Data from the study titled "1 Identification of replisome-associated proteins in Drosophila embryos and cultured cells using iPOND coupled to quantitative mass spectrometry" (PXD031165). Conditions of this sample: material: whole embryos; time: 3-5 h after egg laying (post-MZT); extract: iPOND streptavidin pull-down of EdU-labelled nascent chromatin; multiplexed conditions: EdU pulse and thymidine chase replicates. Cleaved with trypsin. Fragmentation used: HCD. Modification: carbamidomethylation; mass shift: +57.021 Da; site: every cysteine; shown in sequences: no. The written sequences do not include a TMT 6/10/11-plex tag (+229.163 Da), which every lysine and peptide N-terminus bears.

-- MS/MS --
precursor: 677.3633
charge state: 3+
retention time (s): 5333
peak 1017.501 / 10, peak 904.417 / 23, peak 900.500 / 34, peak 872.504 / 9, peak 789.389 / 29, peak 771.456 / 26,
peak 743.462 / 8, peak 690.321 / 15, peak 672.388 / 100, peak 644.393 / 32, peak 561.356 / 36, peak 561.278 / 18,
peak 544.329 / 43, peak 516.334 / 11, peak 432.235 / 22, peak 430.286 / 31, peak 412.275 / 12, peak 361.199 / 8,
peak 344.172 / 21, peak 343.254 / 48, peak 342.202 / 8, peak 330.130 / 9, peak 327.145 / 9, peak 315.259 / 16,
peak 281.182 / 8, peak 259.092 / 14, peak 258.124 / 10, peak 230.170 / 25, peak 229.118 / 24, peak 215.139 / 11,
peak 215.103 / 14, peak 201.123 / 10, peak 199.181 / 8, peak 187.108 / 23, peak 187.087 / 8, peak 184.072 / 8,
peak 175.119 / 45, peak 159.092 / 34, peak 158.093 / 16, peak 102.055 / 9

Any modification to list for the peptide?
Nope.

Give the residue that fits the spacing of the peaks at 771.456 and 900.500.
The spacing comes out at 129.044. That corresponds to glutamate (E), residue mass 129.043.

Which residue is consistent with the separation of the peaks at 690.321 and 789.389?
Subtraction gives 99.068, which matches the residue mass of valine (V) (99.068).

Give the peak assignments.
{"imm(E)": 102.055, "y1-NH3+": 158.093, "imm(W)": 159.092, "y1+": 175.119, "DV-CO internal": 187.108, "VE-CO internal": 201.123, "DV internal": 215.103, "VE internal": 229.118, "intact tag": 230.170, "AW internal": 258.124, "EE internal": 259.092, "a1+": 315.259, "EEA internal": 330.130, "VEL internal": 342.202, "b1+": 343.254, "y2-NH3+": 344.172, "y2+": 361.199, "b2-H2O+": 412.275, "b2+": 430.286, "y3+": 432.235, "a3+": 516.334, "b3+": 544.329, "y4+": 561.278, "a4+": 644.393, "b4+": 672.388, "y5+": 690.321, "a5+": 743.462, "b5+": 771.456, "y6+": 789.389, "a6+": 872.504, "b6+": 900.500, "y7+": 904.417, "y8+": 1017.501}

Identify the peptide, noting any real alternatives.
* LSNQVELLDVEEAWR (very strong)

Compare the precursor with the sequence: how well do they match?
The m/z should be 677.3634 in theory, so the error is -0.1 ppm.

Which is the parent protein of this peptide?
DNA replication licensing factor MCM4 (dpa, Q26454), residues 751 to 765.

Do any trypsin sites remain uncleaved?
No.